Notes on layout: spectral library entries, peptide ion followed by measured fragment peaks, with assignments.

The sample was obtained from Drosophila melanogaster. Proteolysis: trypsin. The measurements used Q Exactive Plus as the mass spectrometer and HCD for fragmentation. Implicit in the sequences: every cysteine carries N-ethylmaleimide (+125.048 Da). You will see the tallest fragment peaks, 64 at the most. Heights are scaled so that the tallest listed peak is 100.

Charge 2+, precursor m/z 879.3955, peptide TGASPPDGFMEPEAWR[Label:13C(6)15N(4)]
  129.10:5
  130.09:2
  136.08:6
  137.12:3
  147.11:4
  155.13:3
  157.10:3 "internal SP-CO"
  159.08:6 "b2"
  175.12:2
  183.15:1
  185.09:4 "internal SP"
  185.13:6 "y1"
  200.10:2
  201.12:2
  202.08:2
  211.14:2
  212.10:2 "b3-H2O"
  215.14:2
  216.10:2 "internal GAS"
  230.11:5 "b3"
  244.09:2
  244.17:3
  272.12:2
  289.15:1 "a4"
  299.14:5 "b4-H2O"
  310.14:3 "internal PPD"
  313.19:2
  317.15:5 "b4"
  396.19:3 "b5-H2O"
  414.20:3 "b5"
  442.24:2 "y3"
  582.31:2
  582.81:3
  661.38:2
  668.34:11 "y5"
  672.80:4 "y11++"
  697.36:2
  712.32:2 "y12-H2O++"
  720.83:7
  721.33:100 "y12++"
  764.84:6 "y13++"
  774.31:2
  797.38:3 "y6"
  830.37:1 "b9"
  847.43:1
  869.37:3
  869.47:2
  870.39:2 "parent-H2O++"
  876.86:2
  928.42:4 "y7"
  1023.02:2
  1075.49:2 "y8"
  1132.51:7 "y9"
  1137.66:1
  1145.59:2
  1160.60:2
  1163.63:3
  1164.62:3
  1247.53:2 "y10"
  1274.63:3
  1330.70:2
  1344.59:14 "y11"
  1441.65:12 "y12"
  1528.68:1 "y13"
Reliability: 99%

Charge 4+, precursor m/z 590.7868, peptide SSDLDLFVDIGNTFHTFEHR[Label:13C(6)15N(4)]
  175.07:6 "b2"
  185.13:12 "y1"
  187.11:3 "internal VD-CO"
  201.12:25 "internal DL-CO"
  215.10:9 "internal VD"
  219.15:6
  229.12:11 "internal DL"
  255.11:3 "internal GNT-H2O"
  261.16:3 "internal LF"
  272.09:4 "b3-H2O"
  273.12:3 "internal GNT"
  290.10:8 "b3"
  316.15:3 "internal SDL"
  322.19:23 "y2"
  344.15:9 "internal DLD"
  362.17:6 "internal FVD"
  376.19:5 "internal DLF"
  403.18:5 "b4"
  409.70:3 "y6-H2O++"
  418.71:5 "y6++"
  431.18:4 "internal SDLD"
  451.23:6 "y3"
  457.23:4 "internal DLDL"
  482.19:4
  492.24:3 "y7++"
  500.20:13 "b5-H2O"
  518.21:18 "b5"
  542.76:6 "y8++"
  586.27:3
  595.27:4
  598.30:9 "y4"
  599.78:10 "y9++"
  603.30:5 "a6"
  613.28:10 "b6-H2O"
  619.29:13 "y10-H2O++"
  627.80:5
  628.30:84 "y10++"
  631.29:26 "b6"
  647.27:4
  665.28:6
  675.83:5 "y11-H2O++"
  684.34:4
  684.84:46 "y11++"
  699.34:18 "y5"
  733.34:16 "y12-H2O++"
  733.84:17 "y12-NH3++"
  741.85:5
  742.35:100 "y12++"
  750.37:5 "a7"
  760.35:9 "b7-H2O"
  778.36:25 "b7"
  782.88:7 "y13-H2O++"
  785.36:2
  791.89:34 "y13++"
  818.39:3 "y6-H2O"
  836.40:23 "y6"
  865.42:9 "y14++"
  877.43:3 "b8"
  934.40:3
  983.47:10 "y7"
  992.46:5 "b9"
  1084.52:5 "y8"
  1162.52:4
  1255.58:6 "y10"
Reliability: 99%

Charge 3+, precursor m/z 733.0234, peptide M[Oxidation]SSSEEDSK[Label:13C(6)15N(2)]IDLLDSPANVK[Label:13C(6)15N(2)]
  153.07:7
  155.13:12 "y1"
  171.08:14 "b2-CH4SO"
  175.12:5
  183.11:9
  207.08:29 "a2"
  211.11:7
  217.06:10 "b2-H2O"
  224.15:8 "internal SK[Label:13C(6)15N(2)]"
  228.13:27
  229.12:10 "internal ID"
  235.07:73 "b2"
  254.20:7 "y2"
  283.14:8 "internal PAN"
  304.10:10 "b3-H2O"
  322.11:11 "b3"
  360.24:9
  368.24:6 "y3"
  375.20:5
  391.13:7 "b4-H2O"
  493.24:7
  536.33:37 "y5"
  608.25:6 "b11-H2O++"
  617.26:19 "b11++"
  623.36:64 "y6"
  667.22:6 "b6"
  672.00:15
  673.80:7 "b12++"
  691.80:6
  708.41:23 "y13++"
  711.69:20 "parent-CH4SO+++"
  721.02:10
  727.02:17 "parent-H2O+++"
  738.39:100 "y7"
  765.92:13 "y14++"
  770.90:8
  771.40:34
  771.90:44
  774.90:9
  782.25:7 "b7"
  821.44:7 "y15-H2O++"
  828.91:9
  829.41:15
  830.44:19 "y15++"
  851.47:55 "y8"
  894.96:18 "y16++"
  910.44:8
  910.94:17
  938.48:52 "y17++"
  964.56:24 "y9"
  972.99:14 "y18-H2O++"
  982.00:64 "y18++"
  983.98:8
  984.48:26
  1005.40:8 "b9"
  1016.51:7 "y19-H2O++"
  1025.51:24 "y19++"
  1030.50:11
  1079.58:45 "y10"
  1089.55:7
  1192.67:22 "y11"
  1233.50:8 "b11"
  1340.63:6
  1346.58:5 "b12"
Reliability: 99%